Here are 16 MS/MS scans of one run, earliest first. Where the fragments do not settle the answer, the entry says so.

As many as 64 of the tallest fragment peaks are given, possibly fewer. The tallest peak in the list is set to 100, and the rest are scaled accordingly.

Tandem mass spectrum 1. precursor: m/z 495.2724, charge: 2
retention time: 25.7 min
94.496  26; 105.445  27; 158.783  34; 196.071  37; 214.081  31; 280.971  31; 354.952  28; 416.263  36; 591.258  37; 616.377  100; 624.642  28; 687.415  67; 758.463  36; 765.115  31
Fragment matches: 416.263 -> y3; 616.377 -> y5; 687.415 -> y6; 758.463 -> y7; 214.081 -> b3-18
Proposed sequence: GSSAASLIQR - fairly confident

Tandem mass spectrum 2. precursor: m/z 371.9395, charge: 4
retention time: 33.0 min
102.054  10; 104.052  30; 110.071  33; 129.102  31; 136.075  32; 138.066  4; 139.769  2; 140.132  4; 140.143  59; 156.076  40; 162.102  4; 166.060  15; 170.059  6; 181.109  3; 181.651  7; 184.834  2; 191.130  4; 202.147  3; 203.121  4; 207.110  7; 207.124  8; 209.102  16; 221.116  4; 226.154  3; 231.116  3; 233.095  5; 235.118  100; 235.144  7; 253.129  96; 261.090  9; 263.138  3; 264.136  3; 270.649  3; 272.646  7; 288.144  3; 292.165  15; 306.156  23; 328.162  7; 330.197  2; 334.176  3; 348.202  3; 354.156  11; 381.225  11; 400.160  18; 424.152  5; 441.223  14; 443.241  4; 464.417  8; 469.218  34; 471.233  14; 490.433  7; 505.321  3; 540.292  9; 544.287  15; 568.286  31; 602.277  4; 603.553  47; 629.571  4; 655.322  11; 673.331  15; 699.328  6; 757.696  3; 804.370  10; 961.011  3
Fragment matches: 156.076 -> y1; 253.129 -> y2; 381.225 -> y3; 544.287 -> y4; 272.646 -> y4^2+; 673.331 -> y5; 804.370 -> y6; 348.202 -> b3; 471.233 -> b8^2+; 138.066 -> y1-18; 235.118 -> y2-18; 264.136 -> y4-17^2+; 655.322 -> y5-18; 328.162 -> y5-18^2+; 330.197 -> b3-18; 306.156 -> int(PHA); 334.176 -> int(AYV); 424.152 -> int(MEY); 469.218 -> int(PHAY); 568.286 -> int(PHAYV); 699.328 -> int(PHAYVM); 102.054 -> immonium E; 104.052 -> immonium M; 110.071 -> immonium H; 136.075 -> immonium Y
Proposed sequence: LPHAYVMEYKPH - confident

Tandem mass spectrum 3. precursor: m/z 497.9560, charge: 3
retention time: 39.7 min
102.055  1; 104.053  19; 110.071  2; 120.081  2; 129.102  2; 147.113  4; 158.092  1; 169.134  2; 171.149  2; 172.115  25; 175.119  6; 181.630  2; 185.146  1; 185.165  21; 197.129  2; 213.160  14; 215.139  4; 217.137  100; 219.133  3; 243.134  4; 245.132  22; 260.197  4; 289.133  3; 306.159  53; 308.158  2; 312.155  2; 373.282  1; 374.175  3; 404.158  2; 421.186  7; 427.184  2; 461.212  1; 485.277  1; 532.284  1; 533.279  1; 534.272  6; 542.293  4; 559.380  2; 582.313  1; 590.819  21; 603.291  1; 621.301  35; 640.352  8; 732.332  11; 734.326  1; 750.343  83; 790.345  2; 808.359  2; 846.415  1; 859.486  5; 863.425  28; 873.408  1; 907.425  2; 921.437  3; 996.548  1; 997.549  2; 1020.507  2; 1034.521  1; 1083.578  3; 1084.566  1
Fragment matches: 147.113 -> y1; 260.197 -> y2; 373.282 -> y3; 559.380 -> y5; 859.486 -> y8; 996.548 -> y9; 1083.578 -> y10; 542.293 -> y10^2+; 590.819 -> y11^2+; 640.352 -> y12^2+; 213.160 -> b2; 1020.507 -> b10; 129.102 -> y1-18; 185.165 -> a2; 110.071 -> immonium H
Proposed sequence: LVVPSHGQN(+0.98)SVLLK - fairly confident; LVVPSHGQ(+0.98)NSVLLK - doubtful
Same sequence; the site is what is uncertain.

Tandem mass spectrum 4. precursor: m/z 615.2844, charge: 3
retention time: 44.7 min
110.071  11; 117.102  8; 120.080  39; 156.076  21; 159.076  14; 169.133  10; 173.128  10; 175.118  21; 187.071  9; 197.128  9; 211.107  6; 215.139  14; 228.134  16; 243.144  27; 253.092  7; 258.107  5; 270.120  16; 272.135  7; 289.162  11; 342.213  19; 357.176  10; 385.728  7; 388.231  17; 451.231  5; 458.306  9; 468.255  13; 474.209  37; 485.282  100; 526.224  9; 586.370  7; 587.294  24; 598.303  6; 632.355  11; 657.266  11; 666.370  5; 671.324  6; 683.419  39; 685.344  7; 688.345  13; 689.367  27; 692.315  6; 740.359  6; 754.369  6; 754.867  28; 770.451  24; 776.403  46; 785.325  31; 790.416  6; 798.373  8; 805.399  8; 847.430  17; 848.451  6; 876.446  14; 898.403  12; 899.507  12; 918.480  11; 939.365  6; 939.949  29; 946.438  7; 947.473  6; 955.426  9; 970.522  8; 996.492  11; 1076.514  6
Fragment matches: 156.076 -> y1; 270.120 -> y2; 474.209 -> y4; 587.294 -> y5; 688.345 -> y6; 946.438 -> y9; 187.071 -> b2; 526.224 -> b5; 657.266 -> b6; 785.325 -> b7; 898.403 -> b8; 955.426 -> b9; 253.092 -> y2-17; 159.076 -> a2; 110.071 -> immonium H; 120.080 -> immonium F
Proposed sequence: DATTHMQIGNSTLGFNH - confident

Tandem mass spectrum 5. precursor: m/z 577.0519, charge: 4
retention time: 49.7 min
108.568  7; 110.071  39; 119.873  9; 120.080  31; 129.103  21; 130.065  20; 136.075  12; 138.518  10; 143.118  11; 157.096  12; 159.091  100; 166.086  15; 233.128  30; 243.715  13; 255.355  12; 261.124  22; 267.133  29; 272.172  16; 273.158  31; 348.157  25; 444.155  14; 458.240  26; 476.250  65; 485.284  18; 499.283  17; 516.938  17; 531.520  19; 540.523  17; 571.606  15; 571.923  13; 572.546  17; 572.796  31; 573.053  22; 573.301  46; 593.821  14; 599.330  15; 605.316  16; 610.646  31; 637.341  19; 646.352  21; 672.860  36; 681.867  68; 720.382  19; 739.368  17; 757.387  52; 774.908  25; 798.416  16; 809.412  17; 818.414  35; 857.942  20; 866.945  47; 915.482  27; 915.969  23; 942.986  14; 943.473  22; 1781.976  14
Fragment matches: 166.086 -> y1; 267.133 -> y2; 798.416 -> y7; 646.352 -> y11^2+; 681.867 -> y12^2+; 774.908 -> y13^2+; 516.938 -> y13^3+; 818.414 -> y14^2+; 866.945 -> y15^2+; 915.482 -> y16^2+; 610.646 -> y16^3+; 476.250 -> b4; 573.301 -> b5; 757.387 -> b7; 943.473 -> b8; 593.821 -> y10-18^2+; 637.341 -> y11-18^2+; 672.860 -> y12-18^2+; 809.412 -> y14-18^2+; 857.942 -> y15-18^2+; 458.240 -> b4-18; 739.368 -> b7-18; 942.986 -> b17-17^2+; 572.546 -> prec-18^4+; 572.796 -> prec-17^4+; 233.128 -> int(PY-28); 261.124 -> int(PY); 348.157 -> int(PYS); 110.071 -> immonium H; 120.080 -> immonium F; 136.075 -> immonium Y; 159.091 -> immonium W
Proposed sequence: KPYSPPSWASHLRPLPSHTF - fairly confident

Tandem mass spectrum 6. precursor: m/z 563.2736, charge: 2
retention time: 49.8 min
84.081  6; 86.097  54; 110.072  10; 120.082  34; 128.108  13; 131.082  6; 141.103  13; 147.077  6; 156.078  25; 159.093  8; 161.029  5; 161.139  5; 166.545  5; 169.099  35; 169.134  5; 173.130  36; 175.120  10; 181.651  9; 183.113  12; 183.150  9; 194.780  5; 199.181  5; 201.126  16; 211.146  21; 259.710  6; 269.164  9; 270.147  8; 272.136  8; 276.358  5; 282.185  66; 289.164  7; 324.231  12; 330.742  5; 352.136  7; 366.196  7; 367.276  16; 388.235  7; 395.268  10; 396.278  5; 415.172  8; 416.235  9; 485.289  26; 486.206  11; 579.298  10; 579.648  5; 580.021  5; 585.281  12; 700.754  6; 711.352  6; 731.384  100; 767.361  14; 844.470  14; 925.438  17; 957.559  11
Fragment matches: 156.078 -> y1; 269.164 -> y2; 416.235 -> y3; 579.298 -> y4; 767.361 -> y6; 925.438 -> y8; 201.126 -> b2; 183.113 -> b2-18; 270.147 -> b3-18; 173.130 -> a2; 352.136 -> int(GMY); 86.097 -> immonium L/I; 110.072 -> immonium H; 120.082 -> immonium F
Proposed sequence: VTSAGMYFLH - confident

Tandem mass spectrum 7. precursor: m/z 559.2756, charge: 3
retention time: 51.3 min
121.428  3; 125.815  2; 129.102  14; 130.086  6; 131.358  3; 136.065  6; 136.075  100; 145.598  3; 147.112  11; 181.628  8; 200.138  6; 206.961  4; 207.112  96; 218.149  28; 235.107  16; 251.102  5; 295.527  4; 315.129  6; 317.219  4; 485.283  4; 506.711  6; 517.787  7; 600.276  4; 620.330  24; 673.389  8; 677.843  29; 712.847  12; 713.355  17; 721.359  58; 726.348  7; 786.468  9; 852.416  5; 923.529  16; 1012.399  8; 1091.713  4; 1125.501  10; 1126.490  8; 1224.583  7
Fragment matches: 147.112 -> y1; 218.149 -> y2; 317.219 -> y3; 673.389 -> y6; 786.468 -> y7; 923.529 -> y8; 620.330 -> y11^2+; 677.843 -> y12^2+; 721.359 -> y13^2+; 235.107 -> b2; 129.102 -> y1-18; 130.086 -> y1-17; 200.138 -> y2-18; 517.787 -> y9-17^2+; 712.847 -> y13-17^2+; 207.112 -> a2; 251.102 -> int(YS); 136.075 -> immonium Y; 713.355 -> y13-17^2+ iso1
Proposed sequence: AYSN(+0.98)GMQHLENLVAK - fairly confident

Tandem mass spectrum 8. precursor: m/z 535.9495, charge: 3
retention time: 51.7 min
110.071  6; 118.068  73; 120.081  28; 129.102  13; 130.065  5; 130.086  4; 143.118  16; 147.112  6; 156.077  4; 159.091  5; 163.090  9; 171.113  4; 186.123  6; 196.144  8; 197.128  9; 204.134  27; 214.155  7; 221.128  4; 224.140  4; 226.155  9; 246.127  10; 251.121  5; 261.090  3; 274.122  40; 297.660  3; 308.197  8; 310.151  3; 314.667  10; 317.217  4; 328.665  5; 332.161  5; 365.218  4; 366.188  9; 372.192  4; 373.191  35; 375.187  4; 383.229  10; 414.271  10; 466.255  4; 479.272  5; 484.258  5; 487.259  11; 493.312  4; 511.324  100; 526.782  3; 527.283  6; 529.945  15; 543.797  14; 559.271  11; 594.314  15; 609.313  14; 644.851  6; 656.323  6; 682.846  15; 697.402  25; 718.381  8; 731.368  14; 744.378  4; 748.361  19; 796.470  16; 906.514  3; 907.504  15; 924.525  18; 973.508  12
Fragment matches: 156.077 -> y1; 310.151 -> y3; 466.255 -> y4; 594.314 -> y5; 297.660 -> y5^2+; 731.368 -> y6; 366.188 -> y6^2+; 479.272 -> y8^2+; 543.797 -> y9^2+; 609.313 -> y10^2+; 682.846 -> y11^2+; 224.140 -> b2-18; 372.192 -> b3-17; 744.378 -> b6-18; 214.155 -> a2; 529.945 -> prec-18^3+; 487.259 -> int(MELL); 110.071 -> immonium H; 120.081 -> immonium F
Proposed sequence: QLFMELLHQRPGH - confident

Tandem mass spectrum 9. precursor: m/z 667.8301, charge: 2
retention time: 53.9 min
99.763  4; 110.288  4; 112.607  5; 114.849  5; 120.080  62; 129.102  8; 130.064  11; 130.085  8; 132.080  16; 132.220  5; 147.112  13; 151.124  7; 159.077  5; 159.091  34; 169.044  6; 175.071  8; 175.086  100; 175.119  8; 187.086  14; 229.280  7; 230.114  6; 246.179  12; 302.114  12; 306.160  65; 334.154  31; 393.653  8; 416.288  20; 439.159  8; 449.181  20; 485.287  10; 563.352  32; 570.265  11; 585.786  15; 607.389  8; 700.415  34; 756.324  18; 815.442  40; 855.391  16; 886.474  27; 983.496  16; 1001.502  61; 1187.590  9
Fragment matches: 147.112 -> y1; 246.179 -> y2; 416.288 -> y4; 563.352 -> y5; 700.415 -> y6; 815.442 -> y7; 886.474 -> y8; 1001.502 -> y9; 1187.590 -> y10; 334.154 -> b2; 449.181 -> b3; 129.102 -> y1-18; 130.085 -> y1-17; 983.496 -> y9-18; 585.786 -> y10-17^2+; 306.160 -> a2; 302.114 -> int(WD); 439.159 -> int(DAN(+0.98)H); 120.080 -> immonium F; 159.091 -> immonium W
Proposed sequence: FWDAN(+0.98)HFGLVK - confident

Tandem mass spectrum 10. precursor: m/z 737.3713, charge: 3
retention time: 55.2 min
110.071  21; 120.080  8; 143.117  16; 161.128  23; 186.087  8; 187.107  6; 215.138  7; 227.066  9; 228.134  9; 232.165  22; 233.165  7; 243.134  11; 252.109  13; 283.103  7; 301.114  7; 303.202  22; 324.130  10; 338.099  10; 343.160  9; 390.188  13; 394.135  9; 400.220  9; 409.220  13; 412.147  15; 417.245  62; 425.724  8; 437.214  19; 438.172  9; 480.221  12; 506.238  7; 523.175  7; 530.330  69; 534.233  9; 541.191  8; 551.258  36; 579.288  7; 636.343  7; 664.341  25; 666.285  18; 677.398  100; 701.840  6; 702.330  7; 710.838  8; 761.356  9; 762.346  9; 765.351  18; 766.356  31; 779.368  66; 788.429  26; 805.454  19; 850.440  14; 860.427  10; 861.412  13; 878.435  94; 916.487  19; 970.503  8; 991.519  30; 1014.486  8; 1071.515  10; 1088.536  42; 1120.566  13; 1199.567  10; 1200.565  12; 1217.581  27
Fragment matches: 710.838 -> y14^2+; 761.356 -> y15^2+; 701.840 -> y14-18^2+; 702.330 -> y14-17^2+; 233.165 -> a2; 120.080 -> immonium F
Proposed sequence: FLNALETM(+15.99)GGADQLAKDVGSR at M+1 - tentative

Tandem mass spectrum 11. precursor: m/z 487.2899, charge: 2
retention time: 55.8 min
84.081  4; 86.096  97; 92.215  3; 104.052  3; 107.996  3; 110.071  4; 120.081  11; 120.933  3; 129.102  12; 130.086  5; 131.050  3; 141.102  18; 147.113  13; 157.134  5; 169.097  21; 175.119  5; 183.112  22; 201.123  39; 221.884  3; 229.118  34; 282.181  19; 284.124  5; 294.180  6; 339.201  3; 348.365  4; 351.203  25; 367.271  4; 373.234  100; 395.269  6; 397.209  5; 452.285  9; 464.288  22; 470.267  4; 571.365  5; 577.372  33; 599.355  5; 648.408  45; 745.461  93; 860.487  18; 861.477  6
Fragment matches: 147.113 -> y1; 294.180 -> y2; 351.203 -> y3; 464.288 -> y4; 577.372 -> y5; 648.408 -> y6; 745.461 -> y7; 373.234 -> y7^2+; 860.487 -> y8; 229.118 -> b2; 397.209 -> b4; 129.102 -> y1-18; 130.086 -> y1-17; 201.123 -> a2; 141.102 -> int(PA-28); 169.097 -> int(PA); 282.181 -> int(PAL); 284.124 -> int(DPA); 452.285 -> int(PALLG); 599.355 -> int(PALLGF); 84.081 -> immonium K-17; 86.096 -> immonium L/I; 120.081 -> immonium F
Proposed sequence: IDPALLGFK - confident

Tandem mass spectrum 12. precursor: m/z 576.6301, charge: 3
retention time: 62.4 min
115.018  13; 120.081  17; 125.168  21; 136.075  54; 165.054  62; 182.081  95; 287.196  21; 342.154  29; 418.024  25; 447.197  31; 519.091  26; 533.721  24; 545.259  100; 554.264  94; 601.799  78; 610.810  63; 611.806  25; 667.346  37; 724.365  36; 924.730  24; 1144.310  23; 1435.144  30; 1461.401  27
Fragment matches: 182.081 -> y1; 342.154 -> b3; 447.197 -> b8^2+; 554.264 -> b10^2+; 610.810 -> b11^2+; 667.346 -> b12^2+; 724.365 -> b13^2+; 545.259 -> b10-18^2+; 601.799 -> b11-18^2+; 120.081 -> immonium F; 136.075 -> immonium Y
Proposed sequence: FGHIEGDHLTLLNVY - confident

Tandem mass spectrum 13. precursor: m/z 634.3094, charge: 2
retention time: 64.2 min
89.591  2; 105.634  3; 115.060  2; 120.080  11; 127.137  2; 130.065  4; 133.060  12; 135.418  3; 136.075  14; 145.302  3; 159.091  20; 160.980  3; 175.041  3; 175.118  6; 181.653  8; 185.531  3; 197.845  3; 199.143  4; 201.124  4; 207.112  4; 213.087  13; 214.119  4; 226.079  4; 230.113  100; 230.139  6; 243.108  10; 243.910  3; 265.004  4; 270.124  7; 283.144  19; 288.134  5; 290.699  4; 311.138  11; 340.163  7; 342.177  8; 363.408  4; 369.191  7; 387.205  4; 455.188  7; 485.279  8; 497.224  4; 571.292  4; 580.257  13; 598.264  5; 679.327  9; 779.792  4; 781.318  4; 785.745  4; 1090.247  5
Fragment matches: 133.060 -> y1; 230.113 -> y2; 311.138 -> b2; 598.264 -> b4; 213.087 -> y2-17; 340.163 -> y3-18; 455.188 -> y4-17; 580.257 -> b4-18; 679.327 -> b5-18; 283.144 -> a2; 199.143 -> int(VV); 201.124 -> int(TV); 214.119 -> int(VN); 243.108 -> int(NQ); 270.124 -> int(WT-18); 288.134 -> int(WT); 342.177 -> int(VNQ); 120.080 -> immonium F; 136.075 -> immonium Y; 159.091 -> immonium W
Proposed sequence: YFWTVVNQPN - confident

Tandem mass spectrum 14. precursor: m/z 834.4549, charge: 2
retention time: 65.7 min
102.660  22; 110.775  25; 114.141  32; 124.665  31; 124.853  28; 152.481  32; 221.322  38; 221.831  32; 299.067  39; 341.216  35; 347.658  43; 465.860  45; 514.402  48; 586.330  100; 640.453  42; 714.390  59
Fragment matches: none
Proposed sequence: no confident match

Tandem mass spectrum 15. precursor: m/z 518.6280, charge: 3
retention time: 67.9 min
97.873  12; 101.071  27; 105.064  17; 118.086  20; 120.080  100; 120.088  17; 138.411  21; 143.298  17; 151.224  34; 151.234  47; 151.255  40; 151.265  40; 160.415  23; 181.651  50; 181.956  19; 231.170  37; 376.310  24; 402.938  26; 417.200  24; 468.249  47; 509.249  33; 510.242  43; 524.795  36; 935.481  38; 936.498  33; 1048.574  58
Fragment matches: 118.086 -> y1; 231.170 -> y2; 468.249 -> b9^2+; 1048.574 -> b10; 524.795 -> b10^2+; 101.071 -> immonium Q; 120.080 -> immonium F
Proposed sequence: AKEHILAGDIFQIV - fairly confident

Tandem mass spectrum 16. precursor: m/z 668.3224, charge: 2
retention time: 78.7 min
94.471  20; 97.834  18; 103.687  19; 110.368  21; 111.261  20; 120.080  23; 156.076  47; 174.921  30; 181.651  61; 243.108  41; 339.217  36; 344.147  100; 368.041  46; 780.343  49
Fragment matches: 156.076 -> y1; 243.108 -> y2; 780.343 -> y6; 344.147 -> b3; 120.080 -> immonium F
Proposed sequence: LDDLVFWGFSH - fairly confident

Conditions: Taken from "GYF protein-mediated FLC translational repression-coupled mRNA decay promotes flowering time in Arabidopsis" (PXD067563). The material is from Arabidopsis thaliana. GFP-Trap immunoprecipitation followed by mass spectrometry was used to identify proteins interacting with the GYF1 protein, which regulates FLC mRNA decay and translation and thereby flowering time in Arabidopsis. One-week-old gyf-1 seedlings complemented with pGYF1-GYF1-GFP were compared with wild-type seedlings lacking the GFP fusion, which served as a background control. The sample: material: seedlings; time: 1 week old; genotype: gyf-1 complemented with pGYF1-GYF1-GFP; treatment: GFP-Trap pull-down; extract: GFP-Trap immunoprecipitate, on-bead digest. Cleavage enzyme: trypsin. For these measurements the instrument was Orbitrap Eclipse and fragmentation was done by HCD.